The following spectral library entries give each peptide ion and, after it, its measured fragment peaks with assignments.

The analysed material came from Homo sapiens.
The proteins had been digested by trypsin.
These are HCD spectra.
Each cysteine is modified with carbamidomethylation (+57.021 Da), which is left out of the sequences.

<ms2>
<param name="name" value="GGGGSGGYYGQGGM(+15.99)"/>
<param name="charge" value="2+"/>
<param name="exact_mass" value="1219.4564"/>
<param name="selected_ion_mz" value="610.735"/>
<mzs>166.053 280.096 223.075 465.175 575.219 628.239 159.076 136.076 448.148 430.135 738.285 412.159 298.114 557.210 355.136 408.152 565.231 593.228 923.367 316.125 390.143 229.093 115.050 172.071 281.088 413.111 216.097 101.071 202.081 391.129 349.150 186.086 1037.404 564.238 184.071 548.215 271.103 756.285 384.156 547.222 127.050 201.097 394.147 887.329 262.085 283.102 145.060 830.333 605.635 241.093 278.111 720.270 87.056 406.169 588.307 300.129 728.298 416.154 905.335 941.367 795.303 149.026 270.119 253.092 401.179 347.133 355.069 243.107 327.134 259.103 205.063 1038.392 463.195 221.090 605.974 568.612 518.196 196.071 434.167 681.265 366.143 813.317 561.955 92.789 626.253 491.188 601.298 665.261 447.166 569.227 552.213 473.176 791.301 214.080 667.843 139.050 510.187 784.322 102.055 124.039</mzs>
<intensities>100 61 42 36 30 28 23 20 17 16 14 13 12 11 10 10 9 9 9 9 8 8 7 7 7 7 7 7 6 6 6 6 6 6 6 6 6 5 5 5 5 5 5 5 5 5 5 5 5 5 5 5 4 4 4 4 4 4 4 4 4 3 3 2 2 2 2 2 2 2 2 2 2 2 2 2 2 2 2 2 2 2 2 2 2 2 2 2 2 2 2 2 2 2 2 2 2 2 2 2</intensities>
<label>"y(1)+" "y(3)+" "y(2)+" "y(5)+" "b(8)-H2O+" "y(6)+" "y(2)-CH4SO+" "imm(Y)" "y(5)-NH3+" "" "b(9)-H2O+" "b(7)-H2O+" "b(5)-H2O+" "" "b(6)-H2O+" "y(4)+" "" "b(8)+" "b(11)-H2O+" "b(5)+" "y(4)-H2O+" "b(4)+" "b(2)+" "b(3)+" "" "" "y(3)-CH4SO+" "imm(Q)" "internal GGS" "y(4)-NH3+" "internal YGQ" "internal GQ" "b(13)-H2O+" "y(6)-CH4SO+" "internal GGS-H2O" "" "" "b(9)+" "internal GYY" "" "internal GS-H2O" "a(4)+" "" "" "y(3)-H2O+" "" "internal GS" "" "" "" "internal GGY" "" "a(2)+" "internal YGQG" "" "internal GQGG" "a(9)+" "" "y(9)+" "b(11)+" "b(10)-H2O+" "" "" "" "y(5)-CH4SO+" "" "" "internal GQG" "internal YY" "internal GGGS" "y(2)-H2O+" "b(13)-NH3+" "" "internal GY" "" "" "" "" "" "" "" "b(10)+" "" "" "" "" "" "" "" "" "" "" "y(7)+" "" "" "" "" "y(8)-CH4SO+" "y(1)-CH4SO+" ""</label>
</ms2>
Match confidence: 0.99